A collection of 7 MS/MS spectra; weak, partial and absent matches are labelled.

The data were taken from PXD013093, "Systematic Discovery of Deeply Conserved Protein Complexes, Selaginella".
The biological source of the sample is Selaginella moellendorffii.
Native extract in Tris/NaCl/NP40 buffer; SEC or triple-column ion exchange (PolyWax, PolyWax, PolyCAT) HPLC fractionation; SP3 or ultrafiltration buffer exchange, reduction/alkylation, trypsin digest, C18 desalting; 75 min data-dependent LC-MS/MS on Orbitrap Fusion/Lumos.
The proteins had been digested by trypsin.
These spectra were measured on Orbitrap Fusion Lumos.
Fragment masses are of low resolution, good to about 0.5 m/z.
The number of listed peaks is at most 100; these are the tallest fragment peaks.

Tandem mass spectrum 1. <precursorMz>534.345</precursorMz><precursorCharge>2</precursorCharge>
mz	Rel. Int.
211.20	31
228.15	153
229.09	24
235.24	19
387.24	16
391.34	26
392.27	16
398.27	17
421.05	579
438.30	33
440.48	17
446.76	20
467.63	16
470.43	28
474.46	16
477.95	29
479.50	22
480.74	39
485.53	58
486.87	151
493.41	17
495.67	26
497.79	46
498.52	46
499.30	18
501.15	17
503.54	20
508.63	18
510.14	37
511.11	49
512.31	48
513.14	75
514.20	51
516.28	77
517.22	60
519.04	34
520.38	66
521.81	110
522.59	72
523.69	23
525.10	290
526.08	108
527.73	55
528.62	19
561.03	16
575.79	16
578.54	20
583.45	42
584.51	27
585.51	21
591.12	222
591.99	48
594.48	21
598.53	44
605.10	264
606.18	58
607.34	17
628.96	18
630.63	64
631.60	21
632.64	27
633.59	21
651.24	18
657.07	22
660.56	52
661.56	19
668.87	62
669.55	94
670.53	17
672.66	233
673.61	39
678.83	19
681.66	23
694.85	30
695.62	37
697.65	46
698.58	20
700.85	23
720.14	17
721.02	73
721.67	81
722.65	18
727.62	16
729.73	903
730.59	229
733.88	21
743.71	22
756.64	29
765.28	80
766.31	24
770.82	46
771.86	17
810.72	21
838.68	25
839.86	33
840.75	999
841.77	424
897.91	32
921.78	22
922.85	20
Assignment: LNPIVGTLLK (0.75)
Peaks accounted for: y6 (630.63) | y7 (743.71) | y8 (840.75) | y8++ (421.05) | b2 (228.15) | b4 (438.30) | b6 (594.48) | b7 (695.62) | b9 (921.78) | b2-NH3 (211.20) | b5-NH3 (520.38) | y6 isotope (631.60) | y8 isotope (841.77)

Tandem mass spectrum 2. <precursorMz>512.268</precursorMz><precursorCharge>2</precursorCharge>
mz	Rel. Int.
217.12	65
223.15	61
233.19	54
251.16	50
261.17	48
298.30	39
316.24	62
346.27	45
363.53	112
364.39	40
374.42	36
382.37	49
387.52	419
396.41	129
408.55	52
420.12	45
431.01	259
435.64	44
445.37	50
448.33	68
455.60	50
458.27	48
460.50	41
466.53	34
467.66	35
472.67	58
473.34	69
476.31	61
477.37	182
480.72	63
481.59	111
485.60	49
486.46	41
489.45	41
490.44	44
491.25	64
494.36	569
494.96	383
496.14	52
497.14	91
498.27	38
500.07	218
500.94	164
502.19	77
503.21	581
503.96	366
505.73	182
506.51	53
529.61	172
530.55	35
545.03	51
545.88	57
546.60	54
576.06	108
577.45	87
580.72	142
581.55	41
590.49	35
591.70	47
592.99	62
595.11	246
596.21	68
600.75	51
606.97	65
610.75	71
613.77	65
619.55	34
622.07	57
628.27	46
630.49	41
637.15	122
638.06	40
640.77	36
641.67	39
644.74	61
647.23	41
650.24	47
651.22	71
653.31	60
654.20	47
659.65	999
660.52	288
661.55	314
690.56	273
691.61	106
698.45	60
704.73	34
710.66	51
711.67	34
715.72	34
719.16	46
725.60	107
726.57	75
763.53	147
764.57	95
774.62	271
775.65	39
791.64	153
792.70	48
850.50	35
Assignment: not identified

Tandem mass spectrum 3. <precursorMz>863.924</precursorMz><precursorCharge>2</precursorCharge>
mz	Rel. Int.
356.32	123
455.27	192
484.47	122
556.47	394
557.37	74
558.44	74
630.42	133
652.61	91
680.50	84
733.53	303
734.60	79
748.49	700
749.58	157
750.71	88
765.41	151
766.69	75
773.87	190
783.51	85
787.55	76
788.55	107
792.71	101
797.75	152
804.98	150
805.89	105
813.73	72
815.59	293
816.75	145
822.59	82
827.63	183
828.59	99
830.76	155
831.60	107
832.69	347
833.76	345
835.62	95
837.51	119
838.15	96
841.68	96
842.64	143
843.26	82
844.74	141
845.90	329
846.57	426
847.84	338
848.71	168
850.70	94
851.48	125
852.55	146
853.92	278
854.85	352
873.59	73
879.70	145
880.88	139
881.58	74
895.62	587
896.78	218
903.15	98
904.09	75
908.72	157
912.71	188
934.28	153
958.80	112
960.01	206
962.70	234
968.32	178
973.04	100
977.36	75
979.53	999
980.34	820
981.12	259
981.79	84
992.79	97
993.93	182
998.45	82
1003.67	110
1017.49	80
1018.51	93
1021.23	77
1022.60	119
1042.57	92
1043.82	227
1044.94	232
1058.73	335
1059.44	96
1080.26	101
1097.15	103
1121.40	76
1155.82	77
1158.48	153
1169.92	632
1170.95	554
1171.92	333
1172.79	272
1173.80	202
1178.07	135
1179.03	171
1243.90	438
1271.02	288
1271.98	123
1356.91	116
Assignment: AADLLANYFPDFVDR (0.90)
Molecular formula: C80H115N19O24
Explained intensity: 27%
Peaks accounted for: y6 (748.49) | y7 (895.62) | y8 (1058.73) | y10 (1243.90) | y11 (1356.91) | b5 (484.47) | b8 (832.69) | b9 (979.53) | y9-NH3 (1155.82) | b7-NH3 (652.61) | b8-NH3 (815.59) | b9-NH3 (962.70) | precursor-H2O++ (854.85) | y6 isotope (749.58) | b8-NH3 isotope (816.75) | y7 isotope (896.78)

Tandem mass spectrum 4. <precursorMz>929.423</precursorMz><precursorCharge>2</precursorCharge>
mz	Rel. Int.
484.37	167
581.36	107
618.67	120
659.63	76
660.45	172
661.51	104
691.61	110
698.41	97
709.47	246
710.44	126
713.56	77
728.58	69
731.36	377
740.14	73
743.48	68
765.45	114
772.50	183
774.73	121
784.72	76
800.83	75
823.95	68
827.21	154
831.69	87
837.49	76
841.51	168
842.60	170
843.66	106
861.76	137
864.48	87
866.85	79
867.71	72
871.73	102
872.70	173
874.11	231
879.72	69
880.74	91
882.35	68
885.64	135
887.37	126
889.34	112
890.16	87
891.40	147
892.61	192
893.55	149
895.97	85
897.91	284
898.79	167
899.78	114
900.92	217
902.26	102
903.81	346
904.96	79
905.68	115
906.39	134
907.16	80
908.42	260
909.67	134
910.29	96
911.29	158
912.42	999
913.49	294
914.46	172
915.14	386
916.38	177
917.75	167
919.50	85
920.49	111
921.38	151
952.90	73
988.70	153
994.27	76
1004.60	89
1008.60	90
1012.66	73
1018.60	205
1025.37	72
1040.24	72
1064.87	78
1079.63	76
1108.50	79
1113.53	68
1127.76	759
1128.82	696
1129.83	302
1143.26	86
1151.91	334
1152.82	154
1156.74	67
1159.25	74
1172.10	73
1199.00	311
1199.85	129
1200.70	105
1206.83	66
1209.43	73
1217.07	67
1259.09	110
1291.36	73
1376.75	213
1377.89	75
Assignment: unassigned

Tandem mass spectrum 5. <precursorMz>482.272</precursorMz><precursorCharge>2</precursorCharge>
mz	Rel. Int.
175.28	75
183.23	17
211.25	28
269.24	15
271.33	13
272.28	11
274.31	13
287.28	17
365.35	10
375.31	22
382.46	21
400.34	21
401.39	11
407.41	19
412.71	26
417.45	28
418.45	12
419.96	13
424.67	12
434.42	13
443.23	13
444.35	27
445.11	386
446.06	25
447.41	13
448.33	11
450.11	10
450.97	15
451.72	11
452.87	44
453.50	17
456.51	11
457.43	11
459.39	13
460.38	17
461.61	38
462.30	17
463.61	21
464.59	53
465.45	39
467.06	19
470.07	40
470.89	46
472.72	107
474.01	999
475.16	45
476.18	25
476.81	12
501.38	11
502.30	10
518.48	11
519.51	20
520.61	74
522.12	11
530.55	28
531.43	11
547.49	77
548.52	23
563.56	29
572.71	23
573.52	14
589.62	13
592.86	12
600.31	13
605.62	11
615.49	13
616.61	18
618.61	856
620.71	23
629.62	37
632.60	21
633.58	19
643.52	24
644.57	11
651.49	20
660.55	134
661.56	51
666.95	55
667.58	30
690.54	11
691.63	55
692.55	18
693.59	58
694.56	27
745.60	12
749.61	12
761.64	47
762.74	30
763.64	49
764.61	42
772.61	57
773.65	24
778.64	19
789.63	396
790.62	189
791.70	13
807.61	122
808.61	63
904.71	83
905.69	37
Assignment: RNYLLER (0.65)
Peaks accounted for: y1 (175.28) | y3 (417.45) | y5 (693.59) | y6 (807.61) | b4 (547.49) | b5 (660.55) | b6 (789.63) | y3-NH3 (400.34) | b5-NH3 (643.52) | b6-NH3 (772.61) | b4 isotope (548.52) | b5-NH3 isotope (644.57) | b5 isotope (661.56) | y5 isotope (694.56) | b6-NH3 isotope (773.65) | b6 isotope (790.62) | y6 isotope (808.61)

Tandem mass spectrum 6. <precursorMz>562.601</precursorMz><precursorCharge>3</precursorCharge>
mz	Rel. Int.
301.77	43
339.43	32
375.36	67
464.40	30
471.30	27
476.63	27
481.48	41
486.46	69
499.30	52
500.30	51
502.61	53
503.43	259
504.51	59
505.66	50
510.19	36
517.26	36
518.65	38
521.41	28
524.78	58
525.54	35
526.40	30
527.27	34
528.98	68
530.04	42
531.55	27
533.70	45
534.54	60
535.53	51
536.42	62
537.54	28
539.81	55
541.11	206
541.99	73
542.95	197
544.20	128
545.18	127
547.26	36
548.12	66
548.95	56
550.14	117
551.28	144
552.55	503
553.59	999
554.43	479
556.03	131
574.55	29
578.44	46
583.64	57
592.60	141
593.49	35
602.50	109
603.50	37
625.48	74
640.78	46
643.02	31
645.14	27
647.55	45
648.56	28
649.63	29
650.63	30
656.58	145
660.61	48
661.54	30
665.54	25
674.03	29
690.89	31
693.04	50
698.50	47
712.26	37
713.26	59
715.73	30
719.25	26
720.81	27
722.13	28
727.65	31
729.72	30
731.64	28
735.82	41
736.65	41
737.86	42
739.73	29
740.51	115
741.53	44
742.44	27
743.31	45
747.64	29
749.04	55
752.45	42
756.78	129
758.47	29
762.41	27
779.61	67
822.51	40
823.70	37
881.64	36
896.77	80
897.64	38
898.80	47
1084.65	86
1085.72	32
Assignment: SSNWHDDELVQISR (0.35)
Peaks accounted for: y3 (375.36) | y4 (503.43) | y5 (602.50) | b9 (1084.65) | b9++ (542.95) | b10++ (592.60) | b11++ (656.58) | y12++ or b13++ (756.78) | y4 isotope (504.51) | y5 isotope (603.50) | b9 isotope (1085.72)

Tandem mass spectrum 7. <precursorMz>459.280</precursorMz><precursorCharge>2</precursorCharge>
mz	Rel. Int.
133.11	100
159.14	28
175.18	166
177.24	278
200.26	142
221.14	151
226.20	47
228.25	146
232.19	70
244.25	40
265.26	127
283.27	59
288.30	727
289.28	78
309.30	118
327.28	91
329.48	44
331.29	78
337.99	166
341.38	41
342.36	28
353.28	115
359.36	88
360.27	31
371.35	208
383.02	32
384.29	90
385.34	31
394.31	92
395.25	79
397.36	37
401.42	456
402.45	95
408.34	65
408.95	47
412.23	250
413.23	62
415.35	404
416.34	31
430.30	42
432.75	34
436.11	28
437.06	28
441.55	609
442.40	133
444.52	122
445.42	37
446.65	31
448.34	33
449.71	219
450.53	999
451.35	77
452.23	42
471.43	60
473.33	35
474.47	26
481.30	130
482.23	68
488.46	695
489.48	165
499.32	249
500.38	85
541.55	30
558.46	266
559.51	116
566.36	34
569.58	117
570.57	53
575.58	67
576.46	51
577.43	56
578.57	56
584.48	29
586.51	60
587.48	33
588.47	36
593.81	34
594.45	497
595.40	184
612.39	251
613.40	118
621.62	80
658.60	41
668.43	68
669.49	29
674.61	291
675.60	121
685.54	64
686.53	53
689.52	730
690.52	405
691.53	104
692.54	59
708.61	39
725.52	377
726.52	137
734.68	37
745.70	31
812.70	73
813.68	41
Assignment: unidentified